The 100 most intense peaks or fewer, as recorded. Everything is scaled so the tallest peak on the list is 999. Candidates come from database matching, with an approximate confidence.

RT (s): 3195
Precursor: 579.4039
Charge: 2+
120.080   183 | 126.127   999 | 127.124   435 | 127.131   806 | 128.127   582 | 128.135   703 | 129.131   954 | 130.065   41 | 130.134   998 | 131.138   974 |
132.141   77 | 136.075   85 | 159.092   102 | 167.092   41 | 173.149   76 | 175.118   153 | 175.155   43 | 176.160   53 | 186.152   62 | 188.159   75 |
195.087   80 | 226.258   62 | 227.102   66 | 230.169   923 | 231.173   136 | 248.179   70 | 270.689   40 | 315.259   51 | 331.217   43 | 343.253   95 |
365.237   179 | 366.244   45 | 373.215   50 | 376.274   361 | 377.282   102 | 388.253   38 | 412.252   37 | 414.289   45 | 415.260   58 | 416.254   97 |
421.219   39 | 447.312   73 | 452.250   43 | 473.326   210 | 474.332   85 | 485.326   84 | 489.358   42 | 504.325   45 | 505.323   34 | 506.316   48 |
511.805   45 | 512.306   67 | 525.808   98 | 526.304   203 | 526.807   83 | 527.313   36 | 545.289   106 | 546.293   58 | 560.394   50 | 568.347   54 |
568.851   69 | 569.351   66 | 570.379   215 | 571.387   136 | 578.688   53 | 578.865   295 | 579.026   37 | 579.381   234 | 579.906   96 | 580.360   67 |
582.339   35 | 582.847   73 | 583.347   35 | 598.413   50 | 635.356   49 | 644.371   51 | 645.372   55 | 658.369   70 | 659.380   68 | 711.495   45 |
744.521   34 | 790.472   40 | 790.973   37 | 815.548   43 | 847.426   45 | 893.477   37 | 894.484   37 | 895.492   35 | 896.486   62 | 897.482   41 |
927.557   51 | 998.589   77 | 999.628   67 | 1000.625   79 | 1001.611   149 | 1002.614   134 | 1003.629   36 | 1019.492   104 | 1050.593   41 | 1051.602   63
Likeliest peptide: [TMT6plex]-LAAILAK[TMT6plex] [fairly high]
Modifications: a TMT 6/10/11-plex tag on the N-terminus and a TMT 6/10/11-plex tag on K7; Formula: C49[13C]8H102N10[15N]2O12; Calculated monoisotopic mass: 1156.7949 Da; Matched intensity: 59%; Observed mass: 1156.793 Da
Identified fragments:
* 126.13 = reporter ion
* 130.13 = reporter ion
* 131.14 = reporter ion
* 129.13 = reporter ion
* 230.17 = tag ion
* 127.13 = reporter ion
* 128.14 = reporter ion
* 128.13 = reporter ion
* 127.12 = reporter ion
* 376.27 = y1
* 231.17 = tag ion iso1
* 377.28 = y1 iso1
* 343.25 = b1
* 485.33 = b3
* 132.14 = reporter ion iso1
* 447.31 = y2
* 315.26 = a1
* 560.39 = y3
* 598.41 = b4
* 711.50 = b5
* 414.29 = b2
* 815.55 = y6
* 744.52 = y5

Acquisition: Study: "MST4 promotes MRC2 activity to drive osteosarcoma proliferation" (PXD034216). Origin (species): Homo sapiens. Conditions of this sample: strain: SaOS-2; material: osteosarcoma cells; tmt mix: MST4 overexpression and empty vector control, three replicates each. Digestion protease: trypsin. MS2 spectra: HCD, acquired on Orbitrap Fusion.